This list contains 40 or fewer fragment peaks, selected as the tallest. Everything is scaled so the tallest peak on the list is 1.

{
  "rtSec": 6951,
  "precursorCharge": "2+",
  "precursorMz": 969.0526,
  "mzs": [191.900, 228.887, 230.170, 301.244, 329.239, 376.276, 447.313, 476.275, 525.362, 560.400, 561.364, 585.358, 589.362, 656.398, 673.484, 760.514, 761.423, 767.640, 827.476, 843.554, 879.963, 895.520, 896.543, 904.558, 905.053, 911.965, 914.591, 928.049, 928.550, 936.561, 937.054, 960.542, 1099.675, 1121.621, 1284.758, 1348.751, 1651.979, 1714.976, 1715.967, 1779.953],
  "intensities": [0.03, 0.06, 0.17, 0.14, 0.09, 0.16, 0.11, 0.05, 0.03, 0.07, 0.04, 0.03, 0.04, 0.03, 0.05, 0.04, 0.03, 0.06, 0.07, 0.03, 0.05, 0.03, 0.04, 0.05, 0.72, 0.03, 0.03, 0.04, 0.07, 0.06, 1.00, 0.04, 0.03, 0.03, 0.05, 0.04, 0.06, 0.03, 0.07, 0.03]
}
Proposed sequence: [+229.1629]-VM[+15.9949]IGQNAAM[+15.9949]SILAK[+229.1629]
Estimated probability: 99%
PTMs: a TMT 6/10/11-plex tag on the N-terminus, oxidation on M2, oxidation on M9 and a TMT 6/10/11-plex tag on K14
Calculated monoisotopic mass: 1936.0891 Da
Explained intensity: 58%
Bond coverage: 8 of 13
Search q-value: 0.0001
Species: Lacticaseibacillus rhamnosus
Observed mass: 1936.091 Da
Order not shown by the fragments: G4-M9
Peaks accounted for:
cleaved tag: 230.170
a1: 301.244
b1: 329.239
y1: 376.276
y2: 447.313
b2: 476.275
b3-CH4SO: 525.362
y3: 560.400
a3: 561.364
b3: 589.362
y4: 673.484
y5: 760.514
y6-CH4SO: 843.554
b7-CH4SO: 895.520
y7-CH4SO: 914.591
prec-CH4SO++: 937.054
prec-NH3++: 960.542
y9-CH4SO: 1099.675
y11-CH4SO: 1284.758
y11: 1348.751

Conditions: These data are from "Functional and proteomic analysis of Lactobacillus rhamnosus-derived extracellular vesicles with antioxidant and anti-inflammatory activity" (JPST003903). The sample material stems from Lacticaseibacillus rhamnosus. Conditions of this sample: strain: BS-Pro-8 (KCTC 15876BP); material: bacterial vesicles (extracellular vesicles and cell-derived vesicles, pooled); method: TMT 6-plex, nano-LC C18, Orbitrap Exploris 480; tmt channels: extracellular vesicles and cell-derived vesicles. Protease used: trypsin. Method used for fragmentation: HCD.